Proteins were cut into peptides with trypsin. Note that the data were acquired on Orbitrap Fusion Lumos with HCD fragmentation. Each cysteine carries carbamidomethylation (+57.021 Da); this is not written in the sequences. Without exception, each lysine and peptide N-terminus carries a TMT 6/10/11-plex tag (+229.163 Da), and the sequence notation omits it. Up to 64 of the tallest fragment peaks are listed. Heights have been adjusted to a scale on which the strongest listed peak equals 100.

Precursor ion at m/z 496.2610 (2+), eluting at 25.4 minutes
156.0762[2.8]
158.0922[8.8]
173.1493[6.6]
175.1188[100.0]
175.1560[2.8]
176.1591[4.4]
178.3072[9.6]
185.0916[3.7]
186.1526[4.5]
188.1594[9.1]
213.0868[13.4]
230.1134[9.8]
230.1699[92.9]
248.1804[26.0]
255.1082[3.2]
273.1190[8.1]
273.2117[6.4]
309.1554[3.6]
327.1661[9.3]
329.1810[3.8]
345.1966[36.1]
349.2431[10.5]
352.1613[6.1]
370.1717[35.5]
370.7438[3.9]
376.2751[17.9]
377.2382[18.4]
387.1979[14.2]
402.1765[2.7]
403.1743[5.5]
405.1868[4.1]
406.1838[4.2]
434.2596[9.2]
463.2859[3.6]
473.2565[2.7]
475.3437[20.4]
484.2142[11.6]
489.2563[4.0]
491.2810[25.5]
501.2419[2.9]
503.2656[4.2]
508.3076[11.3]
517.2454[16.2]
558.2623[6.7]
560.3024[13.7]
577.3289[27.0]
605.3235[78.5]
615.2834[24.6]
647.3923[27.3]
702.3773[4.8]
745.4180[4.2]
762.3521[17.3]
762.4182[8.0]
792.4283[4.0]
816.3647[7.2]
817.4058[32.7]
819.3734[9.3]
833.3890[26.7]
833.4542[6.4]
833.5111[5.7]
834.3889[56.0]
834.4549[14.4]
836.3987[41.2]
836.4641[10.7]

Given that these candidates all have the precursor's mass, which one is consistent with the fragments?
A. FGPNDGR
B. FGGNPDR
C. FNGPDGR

Which one? B, FGGNPDR. Matching the b and y ions to the spectrum gives 6 for A, 11 for B and 6 for C.

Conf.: secure
Assigned peaks: 175.1188 -> y1+, 387.1979 -> y3+, 501.2419 -> y4+, 558.2623 -> y5+, 615.2834 -> y6+, 377.2382 -> b1+, 434.2596 -> b2+, 491.2810 -> b3+, 605.3235 -> b4+, 702.3773 -> b5+, 817.4058 -> b6+, 158.0922 -> y1-NH3+, 273.1190 -> y2-NH3+, 370.1717 -> y3-NH3+, 484.2142 -> y4-NH3+, 349.2431 -> a1+, 463.2859 -> a3+, 577.3289 -> a4+, 230.1699 -> cleaved tag